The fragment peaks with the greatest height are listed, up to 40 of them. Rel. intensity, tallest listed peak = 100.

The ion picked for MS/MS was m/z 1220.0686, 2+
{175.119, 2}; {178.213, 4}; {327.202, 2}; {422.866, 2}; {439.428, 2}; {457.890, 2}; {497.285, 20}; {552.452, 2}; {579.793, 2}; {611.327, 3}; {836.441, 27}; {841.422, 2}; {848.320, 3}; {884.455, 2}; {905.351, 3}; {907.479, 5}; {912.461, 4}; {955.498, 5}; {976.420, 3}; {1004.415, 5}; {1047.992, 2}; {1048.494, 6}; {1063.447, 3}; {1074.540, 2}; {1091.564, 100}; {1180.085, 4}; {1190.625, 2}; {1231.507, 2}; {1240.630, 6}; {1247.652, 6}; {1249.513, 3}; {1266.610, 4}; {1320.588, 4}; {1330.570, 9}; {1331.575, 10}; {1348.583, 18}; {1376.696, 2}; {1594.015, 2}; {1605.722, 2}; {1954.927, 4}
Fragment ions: 175.119 = y1 +R, 497.285 = y4 +PPQ, 611.327 = y5 +N, 836.441 = y7 +PQ, 907.479 = y8 +A, 1091.564 = y10 +PS, 1190.625 = y11 +V, 1247.652 = y12 +G, 1376.696 = y13 +E, 1047.992 = y20^2+, 841.422 = b9, 912.461 = b10 +A, 1063.447 = b11 +C[Trioxidation], 1249.513 = b13 +EG, 1348.583 = b14 +V, 1074.540 = y10-17, 1231.507 = b13-18, 1330.570 = b14-18, 884.455 = a10, 1320.588 = a14, 1331.575 = b14-18 isotope
Putative IDs:
#1 GSLSPGGERAC[Trioxidation]EGVPSAPQNPPQR, fairly high
PTMs: trioxidation on C11 | Chemical formula: C98H159N33O38S | Intensity explained: 79% | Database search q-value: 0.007 | Observed mass: 2438.123 Da

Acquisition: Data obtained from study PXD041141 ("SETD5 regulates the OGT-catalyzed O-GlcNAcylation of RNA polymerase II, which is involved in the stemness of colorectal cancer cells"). The sample is from Homo sapiens. Anti-FLAG immunoprecipitation of SETD5, SDS-PAGE band excision, in-gel tryptic digestion; nanoLC C18 on an Orbitrap Fusion Lumos with HCD and oxonium-ion-triggered EThcD, data-dependent acquisition. The proteins were cleaved with trypsin. Fragment spectra were generated by HCD and measured on Orbitrap Fusion Lumos.